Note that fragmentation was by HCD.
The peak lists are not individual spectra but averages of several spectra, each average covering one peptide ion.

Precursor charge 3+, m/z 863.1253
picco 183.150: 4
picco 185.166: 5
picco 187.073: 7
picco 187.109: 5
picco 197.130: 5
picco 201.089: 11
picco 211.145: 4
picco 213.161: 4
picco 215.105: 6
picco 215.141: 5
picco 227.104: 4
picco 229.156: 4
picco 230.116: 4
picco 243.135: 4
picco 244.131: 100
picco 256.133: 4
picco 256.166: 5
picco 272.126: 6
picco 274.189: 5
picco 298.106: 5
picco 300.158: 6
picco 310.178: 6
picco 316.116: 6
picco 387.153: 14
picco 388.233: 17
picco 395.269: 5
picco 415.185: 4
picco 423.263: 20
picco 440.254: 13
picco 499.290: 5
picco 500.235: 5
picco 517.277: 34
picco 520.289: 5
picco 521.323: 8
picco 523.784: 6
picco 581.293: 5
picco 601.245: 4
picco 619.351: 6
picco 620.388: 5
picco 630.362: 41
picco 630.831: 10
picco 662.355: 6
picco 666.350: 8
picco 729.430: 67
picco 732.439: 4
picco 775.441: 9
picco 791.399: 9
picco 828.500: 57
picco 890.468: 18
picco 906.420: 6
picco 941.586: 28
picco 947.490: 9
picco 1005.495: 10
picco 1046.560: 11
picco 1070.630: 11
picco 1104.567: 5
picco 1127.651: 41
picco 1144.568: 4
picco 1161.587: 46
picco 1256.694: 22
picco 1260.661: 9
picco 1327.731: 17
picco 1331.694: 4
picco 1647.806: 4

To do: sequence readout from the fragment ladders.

From precursor m/z 863.1253 and charge 3+, the neutral mass comes to 2586.354 Da.

For the y series, read from the C-terminus and start from water plus a proton (19.018):
y2 274.189: +255.171 = a gap (could be R + V, in either order)
y3 388.233: +114.044 = N
y4 517.277: +129.044 = E
y5 630.362: +113.085 = L/I
y6 729.430: +99.068 = V
y7 828.500: +99.070 = V
y8 941.586: +113.086 = L/I
y9 1070.630: +129.044 = E
y10 1127.651: +57.021 = G
y11 1256.694: +129.043 = E
y12 1327.731: +71.037 = A
MH+ minus the last y ion: 1259.63 = an open gap

With a proton (1.007) as the starting point, the b ladder from the N-terminus reads:
b2 256.166: +255.159 = a gap (could be R + V, in either order)
b4 499.290: +243.124 = a gap (could be D + K, or R + S, in either order)
b5 662.355: +163.065 = Y
b6 775.441: +113.086 = L/I
b7 890.468: +115.027 = D
b8 947.490: +57.022 = G
b9 1046.560: +99.070 = V
b10 1161.587: +115.027 = D
b11 1260.661: +99.074 = V
b12 1331.694: +71.033 = A

These steps get as far as [255.159][243.124]YLDGVDVAEGELVVLEN[255.171], leaving the gaps open. I and L are not distinguished.

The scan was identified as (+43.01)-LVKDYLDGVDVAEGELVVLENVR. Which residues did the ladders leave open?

- (+43.01)-LV: calculated 255.158, observed 255.159
- KD: calculated 243.122, observed 243.124
- VR: calculated 255.170, observed 255.171
Its calculated mass is 2586.354 Da, and the precursor gives 2586.354.

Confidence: strong
Matched peaks: 185.166 = internal LV-CO, 187.073 = internal EG, 187.109 = internal VD-CO, 201.089 = internal AE, 213.161 = internal LV, 215.105 = internal VD, 215.141 = internal EL-CO, 243.135 = internal EL, 244.131 = internal KD, 256.166 = b2, 272.126 = internal DGV, 274.189 = y2, 298.106 = internal EGE-H2O, 300.158 = internal VAE, 316.116 = internal EGE, 387.153 = internal DGVD, 388.233 = y3, 415.185 = internal DVAE, 499.290 = b4, 517.277 = y4, 523.784 = b9^2, 581.293 = b10^2, 630.362 = y5, 630.831 = b11^2, 662.355 = b5, 666.350 = b12^2, 729.430 = y6, 775.441 = b6, 828.500 = y7, 890.468 = b7, 941.586 = y8, 947.490 = b8, 1046.560 = b9, 1070.630 = y9, 1127.651 = y10, 1144.568 = b10-NH3, 1161.587 = b10, 1256.694 = y11, 1260.661 = b11, 1327.731 = y12, 1331.694 = b12